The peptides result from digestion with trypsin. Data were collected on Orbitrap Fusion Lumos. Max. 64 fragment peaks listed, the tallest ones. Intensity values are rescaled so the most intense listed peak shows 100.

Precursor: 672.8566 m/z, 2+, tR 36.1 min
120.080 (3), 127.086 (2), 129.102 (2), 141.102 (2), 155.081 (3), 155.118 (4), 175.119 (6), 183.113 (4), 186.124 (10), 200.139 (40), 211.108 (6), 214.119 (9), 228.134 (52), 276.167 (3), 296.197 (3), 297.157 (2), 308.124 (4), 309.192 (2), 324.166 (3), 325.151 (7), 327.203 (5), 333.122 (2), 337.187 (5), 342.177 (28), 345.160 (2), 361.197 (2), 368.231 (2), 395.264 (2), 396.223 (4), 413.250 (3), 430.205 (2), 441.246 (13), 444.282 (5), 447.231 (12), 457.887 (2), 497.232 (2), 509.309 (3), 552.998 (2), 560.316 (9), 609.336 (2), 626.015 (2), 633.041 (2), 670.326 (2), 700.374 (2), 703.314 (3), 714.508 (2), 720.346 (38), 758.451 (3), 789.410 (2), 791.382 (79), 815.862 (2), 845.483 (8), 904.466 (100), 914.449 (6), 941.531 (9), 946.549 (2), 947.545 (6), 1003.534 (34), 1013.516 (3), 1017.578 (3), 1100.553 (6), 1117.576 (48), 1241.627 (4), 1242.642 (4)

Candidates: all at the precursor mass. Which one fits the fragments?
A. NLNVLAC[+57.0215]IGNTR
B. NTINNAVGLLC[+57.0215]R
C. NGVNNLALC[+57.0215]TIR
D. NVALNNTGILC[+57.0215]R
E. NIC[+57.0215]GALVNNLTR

A (NLNVLAC[+57.0215]IGNTR). Count the b and y ions that match: 12 for A, 1 for B, 1 for C, 2 for D and 4 for E.

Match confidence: confident, 99%
Peak assignments: {"175.119": "y(1)", "186.124": "internal-NV-28", "200.139": "a(2)", "211.108": "b(2)-17", "214.119": "internal-NV", "228.134": "b(2)", "276.167": "y(2)", "324.166": "b(3)-18", "325.151": "b(3)-17", "327.203": "internal-LNV", "342.177": "b(3)", "345.160": "internal-LAC[+57.0215]", "413.250": "a(4)", "430.205": "y(4)-17", "441.246": "b(4)", "447.231": "y(4)", "560.316": "y(5)", "703.314": "y(6)-17", "720.346": "y(6)", "791.382": "y(7)", "904.466": "y(8)", "1003.534": "y(9)", "1100.553": "y(10)-17", "1117.576": "y(10)"}